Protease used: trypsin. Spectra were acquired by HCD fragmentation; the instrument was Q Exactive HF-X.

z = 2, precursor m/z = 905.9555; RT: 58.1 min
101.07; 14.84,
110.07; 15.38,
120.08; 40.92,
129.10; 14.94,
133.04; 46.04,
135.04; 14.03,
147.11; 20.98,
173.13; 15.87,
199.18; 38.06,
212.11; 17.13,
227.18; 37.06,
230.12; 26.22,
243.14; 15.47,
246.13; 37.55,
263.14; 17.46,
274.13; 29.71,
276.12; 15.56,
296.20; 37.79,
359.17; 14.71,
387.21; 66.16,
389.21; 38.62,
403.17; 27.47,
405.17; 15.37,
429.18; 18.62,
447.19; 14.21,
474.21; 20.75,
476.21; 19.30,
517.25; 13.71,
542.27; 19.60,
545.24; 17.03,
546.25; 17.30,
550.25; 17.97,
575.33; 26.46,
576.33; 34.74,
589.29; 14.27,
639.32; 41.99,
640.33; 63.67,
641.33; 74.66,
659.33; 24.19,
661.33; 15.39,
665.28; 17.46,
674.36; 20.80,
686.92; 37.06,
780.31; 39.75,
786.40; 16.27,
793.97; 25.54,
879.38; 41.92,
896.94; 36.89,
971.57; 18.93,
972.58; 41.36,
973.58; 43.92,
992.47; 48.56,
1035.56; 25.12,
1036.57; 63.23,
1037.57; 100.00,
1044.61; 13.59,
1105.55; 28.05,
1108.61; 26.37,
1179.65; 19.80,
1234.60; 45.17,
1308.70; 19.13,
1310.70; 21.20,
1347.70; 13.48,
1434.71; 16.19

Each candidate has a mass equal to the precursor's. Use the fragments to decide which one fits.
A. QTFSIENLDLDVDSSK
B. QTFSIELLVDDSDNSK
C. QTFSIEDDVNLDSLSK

Option B: QTFSIELLVDDSDNSK.

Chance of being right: 99%
Interpreted peaks: y9 at 992.47, y11 at 1234.60, y8 at 879.38, F immonium at 120.08, y7 at 780.31, precursor-H2O(2+) at 896.94, y10 at 1105.55, b2 at 230.12, y1 at 147.11, y5 at 550.25, y6 at 665.28, b2-H2O at 212.11, y13 at 1434.71, y1-H2O at 129.10, a1 at 101.07, b3-H2O at 359.17, b4-NH3 at 447.19